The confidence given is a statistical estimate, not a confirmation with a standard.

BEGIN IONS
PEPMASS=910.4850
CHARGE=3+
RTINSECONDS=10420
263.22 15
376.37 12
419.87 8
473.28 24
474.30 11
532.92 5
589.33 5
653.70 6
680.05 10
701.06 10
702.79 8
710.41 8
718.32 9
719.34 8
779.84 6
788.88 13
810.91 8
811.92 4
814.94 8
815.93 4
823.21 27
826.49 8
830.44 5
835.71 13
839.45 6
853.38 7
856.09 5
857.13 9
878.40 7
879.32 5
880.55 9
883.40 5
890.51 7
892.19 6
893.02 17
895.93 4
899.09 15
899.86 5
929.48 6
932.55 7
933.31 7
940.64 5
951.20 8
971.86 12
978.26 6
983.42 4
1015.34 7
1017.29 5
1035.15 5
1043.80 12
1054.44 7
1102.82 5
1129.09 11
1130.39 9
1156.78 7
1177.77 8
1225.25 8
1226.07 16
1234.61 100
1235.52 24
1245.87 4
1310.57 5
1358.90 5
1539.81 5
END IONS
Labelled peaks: 263.22 is y2, 376.37 is y3, 951.20 is y9, 1310.57 is y13, 1129.09 is y21²⁺, 473.28 is b3, 419.87 is b6²⁺, 532.92 is b8²⁺, 589.33 is b9²⁺, 710.41 is b11²⁺, 810.91 is b13²⁺, 839.45 is b14²⁺, 971.86 is b16²⁺, 1015.34 is b17²⁺, 1043.80 is b18²⁺, 1234.61 is b22²⁺, 830.44 is b14-H2O²⁺, 1225.25 is b22-H2O²⁺
Match: [+229.1629]-AATLHDLIIELNSGTYSGPGNLPF
Match probability: 0.99
Other contenders: none close
Molecular formula: C121[13C]4H194N29[15N]O38
Intensity explained: 40%
Backbone bonds with an ion: 13 of 23
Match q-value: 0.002
Residues the ladder does not order: A1-T3, L4-D6, E10-L11, N12-S13, P19-N21, P23-F24

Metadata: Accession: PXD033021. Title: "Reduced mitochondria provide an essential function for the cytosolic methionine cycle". The sample derives from Paratrimastix pyriformis. Digestion protease: trypsin. How were the spectra acquired? On Orbitrap Fusion, using CID. MS2 resolution: low (0.5 m/z tolerance).